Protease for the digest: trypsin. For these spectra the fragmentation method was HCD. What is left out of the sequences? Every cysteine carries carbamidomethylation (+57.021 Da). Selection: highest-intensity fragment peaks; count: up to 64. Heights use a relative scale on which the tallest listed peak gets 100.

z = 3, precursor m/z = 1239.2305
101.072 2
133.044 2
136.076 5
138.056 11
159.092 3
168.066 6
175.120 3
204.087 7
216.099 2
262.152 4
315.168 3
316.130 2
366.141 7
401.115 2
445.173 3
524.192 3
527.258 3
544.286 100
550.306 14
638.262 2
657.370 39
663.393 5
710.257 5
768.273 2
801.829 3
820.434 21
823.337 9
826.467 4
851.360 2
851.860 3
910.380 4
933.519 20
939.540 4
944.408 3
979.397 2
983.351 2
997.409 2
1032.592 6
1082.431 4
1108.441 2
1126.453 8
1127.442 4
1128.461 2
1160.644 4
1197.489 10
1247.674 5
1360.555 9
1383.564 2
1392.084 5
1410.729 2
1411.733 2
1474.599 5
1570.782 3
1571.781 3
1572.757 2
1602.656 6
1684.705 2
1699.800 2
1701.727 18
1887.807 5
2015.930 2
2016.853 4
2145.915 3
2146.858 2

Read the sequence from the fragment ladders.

Converting the precursor at m/z 1239.2305 (3+) to neutral mass gives 3714.670 Da.

We read the y series from the C-terminus, starting from water plus a proton (19.018):
y1 175.120: +156.102 = R
y2 262.152: +87.032 = S
y 544.286: +282.134 = a stretch that the mass alone does not identify
y 657.370: +113.084 = L/I
y 820.434: +163.064 = Y
y 933.519: +113.085 = L/I
y 1032.592: +99.073 = V
y 1160.644: +128.052 = Q
y 1247.674: +87.030 = S
y 1410.729: +163.055 = Y
y 1699.800: +289.071 = a gap (could be C(+57.02) + E, in either order)
Whole peptide (MH+) minus the last y ion: 2015.88 = a stretch that the mass alone does not identify

We read the b series from the N-terminus, starting from a proton (1.007):
b 524.192: +523.185 = a stretch that the mass alone does not identify
b 710.257: +186.065 = a gap (could be W, or A + D, or E + G, in either order)
b 823.337: +113.080 = L/I
b 910.380: +87.043 = S
b 997.409: +87.029 = S
b 1126.453: +129.044 = E
b 1197.489: +71.036 = A
b 1360.555: +163.066 = Y
b 1474.599: +114.044 = N
b 1602.656: +128.057 = Q
b 1701.727: +99.071 = V
b 1887.807: +186.080 = W
b 2016.853: +129.046 = E
b 2145.915: +129.062 = E

b 2145.915 plus y 1410.729 differs from the neutral mass plus two protons by 160.04 = C(+57.02)

Result: <523.185><186.065>LSSEAYNQVWEECYSQVLYL<282.134>SR, incomplete where a mass is shown. L = Leu or Ile.

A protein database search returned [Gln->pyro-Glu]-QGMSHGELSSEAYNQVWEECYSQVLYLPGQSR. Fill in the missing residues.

[Gln->pyro-Glu]-QGMSH weighs 523.185, for the gap of 523.185.
GE weighs 186.064, for the gap of 186.065.
PGQ weighs 282.133, for the gap of 282.134.
Its calculated mass is 3714.636 Da, and the precursor gives 3714.670.

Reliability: 0.99
Assignments:
- y_5, 544.286
- y_6, 657.370
- y_7, 820.434
- y_8, 933.519
- b_16, 1701.727
- b_12, 1197.489
- b_13, 1360.555
- b_8, 823.337
- b_11, 1126.453
- b_15, 1602.656
- y_9, 1032.592
- imm Y, 136.076
- b_17, 1887.807
- y_11, 1247.674
- b_24(2+), 1392.084
- b_7, 710.257
- b_14, 1474.599
- b_9, 910.380
- y_2, 262.152
- b_18, 2016.853
- y_10, 1160.644
- internal WEE, 445.173
- imm W, 159.092
- y_13+i, 1571.781
- b_15(2+), 801.829
- y_13, 1570.782
- b_19, 2145.915
- b_16(2+)+i, 851.860
- b_5, 524.192
- y_1, 175.120
- y_5-NH3, 527.258
- b_17(2+), 944.408
- internal SQV, 315.168
- b_16(2+), 851.360
- b_11-H2O, 1108.441
- y_12+i, 1411.733
- internal SQ, 216.099
- b_10, 997.409
- y_12, 1410.729
- y_14, 1699.800
- internal WE, 316.130
- b_24-NH3(2+), 1383.564
- imm Q, 101.072
- b_10-H2O, 979.397
- b_16-NH3, 1684.705
- imm C(cam), 133.044